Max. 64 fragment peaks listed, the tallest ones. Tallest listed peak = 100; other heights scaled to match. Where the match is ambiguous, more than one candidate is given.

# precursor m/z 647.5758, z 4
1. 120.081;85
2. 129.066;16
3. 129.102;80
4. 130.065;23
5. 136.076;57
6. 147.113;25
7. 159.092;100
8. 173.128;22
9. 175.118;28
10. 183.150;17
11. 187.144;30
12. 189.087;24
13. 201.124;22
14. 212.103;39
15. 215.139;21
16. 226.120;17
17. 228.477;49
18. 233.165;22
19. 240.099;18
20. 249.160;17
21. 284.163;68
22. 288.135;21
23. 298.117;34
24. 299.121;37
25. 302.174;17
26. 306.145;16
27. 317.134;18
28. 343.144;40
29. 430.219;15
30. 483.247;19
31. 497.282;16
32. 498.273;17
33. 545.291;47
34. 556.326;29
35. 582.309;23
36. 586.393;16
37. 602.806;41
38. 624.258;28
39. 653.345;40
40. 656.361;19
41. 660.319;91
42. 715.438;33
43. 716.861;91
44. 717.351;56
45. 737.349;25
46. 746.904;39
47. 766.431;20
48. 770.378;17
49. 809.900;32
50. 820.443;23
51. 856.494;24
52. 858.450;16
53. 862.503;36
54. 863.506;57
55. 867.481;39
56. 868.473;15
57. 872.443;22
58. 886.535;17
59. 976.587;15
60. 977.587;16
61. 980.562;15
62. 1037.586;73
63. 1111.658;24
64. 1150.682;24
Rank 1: IKTLGEDDPWLDDTAAWIERSR
Certainty: 0.90
Chemical formula: C114H175N31O38 | Precursor mass error: +1.0 ppm | Matched intensity: 21% | Cleavages seen: 6 of 21
Interpreted peaks: 159.09 [immonium W] | 175.12 [y1] | 545.29 [y9^2+] | 602.81 [y10^2+] | 660.32 [y11^2+] | 716.86 [y12^2+] | 809.90 [y13^2+]

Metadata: The origin of the sample is Homo sapiens. Nuclear extracts (5 mg) immunoprecipitated with mNeonGreen-Trap magnetic agarose beads, on-bead trypsin/LysC digestion, C18 StageTip desalting; label-free nanoLC-MS/MS on Orbitrap Exploris 480. The sample: strain: HEK-293T; material: nuclear extract; extract: mNeonGreen-Trap immunoprecipitation. Digestion protease: trypsin. Tandem mass spectra were obtained on Orbitrap Exploris 480 by means of HCD fragmentation.